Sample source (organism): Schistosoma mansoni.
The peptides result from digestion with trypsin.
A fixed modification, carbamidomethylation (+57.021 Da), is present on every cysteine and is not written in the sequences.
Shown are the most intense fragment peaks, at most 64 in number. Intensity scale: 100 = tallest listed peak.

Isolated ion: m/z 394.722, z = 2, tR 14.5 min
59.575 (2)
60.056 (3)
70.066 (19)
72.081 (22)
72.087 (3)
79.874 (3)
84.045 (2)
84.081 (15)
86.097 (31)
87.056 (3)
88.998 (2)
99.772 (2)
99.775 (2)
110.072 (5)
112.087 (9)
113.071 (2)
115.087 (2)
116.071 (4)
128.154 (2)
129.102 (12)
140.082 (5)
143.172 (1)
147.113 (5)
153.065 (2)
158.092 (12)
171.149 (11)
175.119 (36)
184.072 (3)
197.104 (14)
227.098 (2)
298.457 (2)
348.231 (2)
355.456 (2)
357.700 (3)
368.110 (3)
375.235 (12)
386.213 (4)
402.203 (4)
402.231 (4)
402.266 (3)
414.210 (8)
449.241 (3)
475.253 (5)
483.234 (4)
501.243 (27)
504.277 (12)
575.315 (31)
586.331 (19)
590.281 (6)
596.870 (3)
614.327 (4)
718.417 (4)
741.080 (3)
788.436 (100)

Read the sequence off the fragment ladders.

The precursor has m/z 394.722 and charge 2+, which gives a neutral mass of 787.429 Da.

y ions read from the C-terminal end; the starting point is water plus a proton (19.018):
y1 175.119: +156.101 = R
y3 375.235: +200.116 = perhaps L/I + S, or T + V (order unknown)
y4 504.277: +129.042 = E
y5 575.315: +71.038 = A
Remaining mass between the last y ion and MH+: 213.12 = perhaps G + R, or N + V (order unknown)

For the b series, read from the N-terminus and start from a proton (1.007):
b? 414.210: +413.203 = a gap, not read here
b? 501.243: +87.033 = S
b? 614.327: +113.084 = L/I
What is left from the last b ion to MH+ less water: 156.10 = R

Together the steps give [213.12]AESLR, with each open stretch written as its mass. Mass does not tell L from I, so L stands for either.

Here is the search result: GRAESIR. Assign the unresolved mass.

213.12 = GR (calculated 213.123)
Calculated mass 787.430 Da; observed 787.429 Da.

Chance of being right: 99%
Matched peaks: 175.119 (y1), 375.235 (y3), 504.277 (y4), 575.315 (y5), 414.210 (b4), 501.243 (b5), 614.327 (b6), 158.092 (y1-NH3), 357.700 (y6-NH3++), 197.104 (b2-NH3), 483.234 (b5-H2O), 586.331 (a6), 386.213 (prec-NH3++), 788.436 (prec), 84.045 (immonium E-H2O), 86.097 (immonium L/I), 112.087 (immonium R-NH3)